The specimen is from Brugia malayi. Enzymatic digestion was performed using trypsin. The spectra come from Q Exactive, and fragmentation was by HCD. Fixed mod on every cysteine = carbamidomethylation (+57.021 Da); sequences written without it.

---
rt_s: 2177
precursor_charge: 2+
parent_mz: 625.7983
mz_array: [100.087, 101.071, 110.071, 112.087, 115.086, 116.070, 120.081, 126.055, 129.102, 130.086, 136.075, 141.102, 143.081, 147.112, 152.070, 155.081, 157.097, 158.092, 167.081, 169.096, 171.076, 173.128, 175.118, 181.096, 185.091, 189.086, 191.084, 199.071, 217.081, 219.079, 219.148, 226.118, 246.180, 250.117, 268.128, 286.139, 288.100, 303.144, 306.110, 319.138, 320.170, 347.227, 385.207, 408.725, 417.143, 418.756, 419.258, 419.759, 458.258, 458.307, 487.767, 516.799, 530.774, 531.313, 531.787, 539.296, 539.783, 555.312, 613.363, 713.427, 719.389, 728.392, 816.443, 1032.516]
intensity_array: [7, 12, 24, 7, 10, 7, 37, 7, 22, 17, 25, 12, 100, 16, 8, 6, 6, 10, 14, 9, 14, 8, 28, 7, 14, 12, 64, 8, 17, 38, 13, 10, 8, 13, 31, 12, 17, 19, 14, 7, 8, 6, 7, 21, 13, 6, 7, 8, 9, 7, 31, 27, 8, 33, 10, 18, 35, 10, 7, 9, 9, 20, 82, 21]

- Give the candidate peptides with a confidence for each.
    SMSEPSTPSTVK | very strong

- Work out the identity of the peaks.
  147.112 y1; 246.180 y2; 347.227 y3; 531.313 y5; 719.389 y7; 816.443 y8; 408.725 y8^2; 1032.516 y10; 219.079 b2; 306.110 b3; 129.102 y1-H2O; 130.086 y1-NH3; 288.100 b3-H2O; 417.143 b4-H2O; 191.084 a2; 268.128 int(PST-H2O); 286.139 int(PST); 385.207 int(PSTV)

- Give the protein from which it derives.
  Bm4893 (Bm4893, A0A1I9GCK7), residues 146 to 157; the same sequence is also encoded elsewhere (other genes: 1).

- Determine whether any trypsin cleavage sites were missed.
  It has none.

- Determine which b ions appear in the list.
  b2 and b3.

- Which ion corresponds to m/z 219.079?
  You are looking at b2 at m/z 219.079, which corresponds to the first 2 residues (SM), charge 1+.